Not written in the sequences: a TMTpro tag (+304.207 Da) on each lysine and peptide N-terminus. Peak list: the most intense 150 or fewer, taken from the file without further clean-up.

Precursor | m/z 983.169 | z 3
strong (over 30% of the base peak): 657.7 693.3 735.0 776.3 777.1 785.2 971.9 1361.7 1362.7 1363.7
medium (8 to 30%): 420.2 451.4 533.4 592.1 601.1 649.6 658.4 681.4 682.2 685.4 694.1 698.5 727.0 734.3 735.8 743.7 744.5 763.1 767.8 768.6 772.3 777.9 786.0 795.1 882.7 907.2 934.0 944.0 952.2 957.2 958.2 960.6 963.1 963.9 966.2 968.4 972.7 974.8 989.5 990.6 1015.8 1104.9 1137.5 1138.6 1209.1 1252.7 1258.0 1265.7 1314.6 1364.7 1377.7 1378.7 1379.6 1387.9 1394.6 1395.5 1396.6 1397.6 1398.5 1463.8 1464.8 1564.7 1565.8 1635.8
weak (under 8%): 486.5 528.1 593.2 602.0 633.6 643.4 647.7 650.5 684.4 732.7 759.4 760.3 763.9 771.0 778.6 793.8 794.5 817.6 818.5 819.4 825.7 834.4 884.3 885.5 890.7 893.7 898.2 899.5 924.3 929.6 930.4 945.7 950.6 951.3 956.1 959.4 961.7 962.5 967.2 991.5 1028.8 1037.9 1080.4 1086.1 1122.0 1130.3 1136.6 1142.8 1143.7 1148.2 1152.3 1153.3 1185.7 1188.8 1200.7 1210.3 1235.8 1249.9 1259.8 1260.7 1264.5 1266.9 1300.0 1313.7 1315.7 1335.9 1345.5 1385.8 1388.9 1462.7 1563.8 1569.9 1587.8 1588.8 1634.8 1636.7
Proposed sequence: GH(ox)NGWVTQIATTPQFPDMILSASR (very low); else GHNGW(ox)VTQIATTPQFPDMILSASR (very low)
Same sequence; the site is what is uncertain.
Marked peaks under the best match: 420.2: y4 | 533.4: y5 | 989.5: y9 | 1136.6: y10 | 1361.7: y12 | 681.4: y12^2+ | 1462.7: y13 | 1563.8: y14 | 1634.8: y15 | 1200.7: b8 | 601.1: b8^2+ | 1313.7: b9 | 657.7: b9^2+ | 693.3: b10^2+ | 743.7: b11^2+ | 1086.1: b17^2+ | 759.4: y7-H2O | 658.4: a4

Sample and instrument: The analysed material came from Homo sapiens. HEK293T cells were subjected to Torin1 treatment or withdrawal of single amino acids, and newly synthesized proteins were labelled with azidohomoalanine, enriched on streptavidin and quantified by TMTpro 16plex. Trypsin digestion with RapiGest, TMTpro 16plex labelling, C18 SPE, Accucore150 column 180 min gradient, Orbitrap Fusion Lumos, MS3 TMT with real-time search. Recorded for this sample: strain: HEK293T; material: cultured cells; extract: AHA-labelled newly synthesized proteins, streptavidin enrichment. The digest was prepared with trypsin. Precursors were fragmented using CID; instrument: Orbitrap Fusion Lumos. Low-resolution MS/MS; allow 0.5 m/z on fragment masses.